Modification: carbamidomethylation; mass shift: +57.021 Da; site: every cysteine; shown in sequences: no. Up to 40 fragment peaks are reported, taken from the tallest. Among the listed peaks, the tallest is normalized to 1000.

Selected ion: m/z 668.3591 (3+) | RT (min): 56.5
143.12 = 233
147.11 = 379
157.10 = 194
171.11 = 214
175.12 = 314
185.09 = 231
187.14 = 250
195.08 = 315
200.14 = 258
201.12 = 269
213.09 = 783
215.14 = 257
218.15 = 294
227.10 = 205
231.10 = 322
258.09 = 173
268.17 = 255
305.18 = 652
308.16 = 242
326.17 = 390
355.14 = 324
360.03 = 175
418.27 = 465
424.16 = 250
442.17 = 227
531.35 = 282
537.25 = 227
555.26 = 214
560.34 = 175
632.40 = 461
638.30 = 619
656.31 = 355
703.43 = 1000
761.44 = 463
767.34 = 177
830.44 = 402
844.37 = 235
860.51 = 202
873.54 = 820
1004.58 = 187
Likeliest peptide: ETIPPCSLTMGIATLLSAK
Confidence in the match: 50%
Not ruled out: ETIPPCSITMGIATLLSAK (50%)
Observed mass: 2002.055 Da
Labelled peaks (top candidate):
143.12 = 233 <GI-CO internal>
147.11 = 379 <y1>
157.10 = 194 <unknown>
171.11 = 214 <GI internal>
175.12 = 314 <unknown>
185.09 = 231 <unknown>
187.14 = 250 <TI-CO internal>
195.08 = 315 <unknown>
200.14 = 258 <y2-H2O>
201.12 = 269 <y2-NH3>
213.09 = 783 <b2-H2O>
215.14 = 257 <TI internal>
218.15 = 294 <y2>
227.10 = 205 <unknown>
231.10 = 322 <b2>
258.09 = 173 <PC internal>
268.17 = 255 <unknown>
305.18 = 652 <y3>
308.16 = 242 <unknown>
326.17 = 390 <b3-H2O>
355.14 = 324 <PPC internal>
360.03 = 175 <unknown>
418.27 = 465 <y4>
424.16 = 250 <unknown>
442.17 = 227 <PPCS internal>
531.35 = 282 <y5>
537.25 = 227 <unknown>
555.26 = 214 <PPCSL internal>
560.34 = 175 <unknown>
632.40 = 461 <y6>
638.30 = 619 <unknown>
656.31 = 355 <PPCSLT internal>
703.43 = 1000 <y7>
761.44 = 463 <unknown>
767.34 = 177 <b7-H2O>
830.44 = 402 <y16 2+>
844.37 = 235 <unknown>
860.51 = 202 <unknown>
873.54 = 820 <y9>
1004.58 = 187 <y10>

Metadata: The enzyme used for digestion was trypsin. The instrument was Q Exactive, and the fragmentation method was HCD.